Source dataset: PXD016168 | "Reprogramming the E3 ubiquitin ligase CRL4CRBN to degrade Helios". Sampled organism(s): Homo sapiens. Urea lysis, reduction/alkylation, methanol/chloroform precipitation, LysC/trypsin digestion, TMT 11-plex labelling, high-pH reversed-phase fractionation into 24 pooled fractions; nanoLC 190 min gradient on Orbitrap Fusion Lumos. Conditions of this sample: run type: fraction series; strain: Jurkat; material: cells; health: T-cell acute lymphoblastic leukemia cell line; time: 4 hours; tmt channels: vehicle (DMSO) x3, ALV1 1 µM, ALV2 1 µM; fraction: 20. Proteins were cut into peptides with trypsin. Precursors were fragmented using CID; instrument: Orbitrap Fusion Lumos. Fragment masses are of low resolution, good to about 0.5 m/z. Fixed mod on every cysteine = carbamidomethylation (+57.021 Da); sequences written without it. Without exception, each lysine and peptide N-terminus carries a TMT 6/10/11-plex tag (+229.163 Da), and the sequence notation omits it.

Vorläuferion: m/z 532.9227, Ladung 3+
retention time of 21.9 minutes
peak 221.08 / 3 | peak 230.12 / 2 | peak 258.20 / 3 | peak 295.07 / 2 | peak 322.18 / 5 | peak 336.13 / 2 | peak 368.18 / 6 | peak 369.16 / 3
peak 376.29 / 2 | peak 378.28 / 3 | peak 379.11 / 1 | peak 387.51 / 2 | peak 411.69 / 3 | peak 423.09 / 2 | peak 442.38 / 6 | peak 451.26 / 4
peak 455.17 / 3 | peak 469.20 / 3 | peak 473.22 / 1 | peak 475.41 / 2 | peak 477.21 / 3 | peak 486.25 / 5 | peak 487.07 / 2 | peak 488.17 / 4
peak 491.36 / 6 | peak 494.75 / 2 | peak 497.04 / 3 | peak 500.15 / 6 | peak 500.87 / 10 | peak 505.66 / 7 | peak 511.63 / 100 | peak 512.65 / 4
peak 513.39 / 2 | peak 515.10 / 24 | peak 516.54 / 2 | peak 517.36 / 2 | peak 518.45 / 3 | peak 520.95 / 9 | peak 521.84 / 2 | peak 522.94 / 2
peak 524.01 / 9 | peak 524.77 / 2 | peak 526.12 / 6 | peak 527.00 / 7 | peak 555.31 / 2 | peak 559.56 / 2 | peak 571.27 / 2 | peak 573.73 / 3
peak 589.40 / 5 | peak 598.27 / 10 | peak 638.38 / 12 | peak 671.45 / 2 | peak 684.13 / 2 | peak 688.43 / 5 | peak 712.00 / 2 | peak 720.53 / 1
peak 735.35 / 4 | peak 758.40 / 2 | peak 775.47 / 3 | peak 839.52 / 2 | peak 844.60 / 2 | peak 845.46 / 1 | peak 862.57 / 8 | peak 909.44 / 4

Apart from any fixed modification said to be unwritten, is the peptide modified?
Yes. Present: oxidation on M10.

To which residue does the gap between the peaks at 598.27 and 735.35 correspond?
The gap comes to 137.08. The residue that fits is histidine (H), residue mass 137.06.

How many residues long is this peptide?
The peptide has 11 residues.

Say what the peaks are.
| m/z | ion |
|---|---|
| 322.18 | y2 +M(+15.99)R |
| 451.26 | y3 +E |
| 598.27 | y4 +F |
| 735.35 | y5 +H |
| 368.18 | y5(2+) |
| 411.69 | y6(2+) +S |
| 909.44 | y7 +S |
| 555.31 | y9(2+) +TV |
| 589.40 | b3 +EET |
| 688.43 | b4 +V |
| 775.47 | b5 +S |
| 862.57 | b6 +S |
| 638.38 | b9(2+) +HFE |
| 712.00 | b10(2+) +M(+15.99) |

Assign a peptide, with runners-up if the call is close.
{"EETVSSHFEM(+15.99)R": 0.99}

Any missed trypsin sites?
Missed cleavages: none.

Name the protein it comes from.
Golgin subfamily A member 4 (GOLGA4, Q13439), residues 1760 to 1770.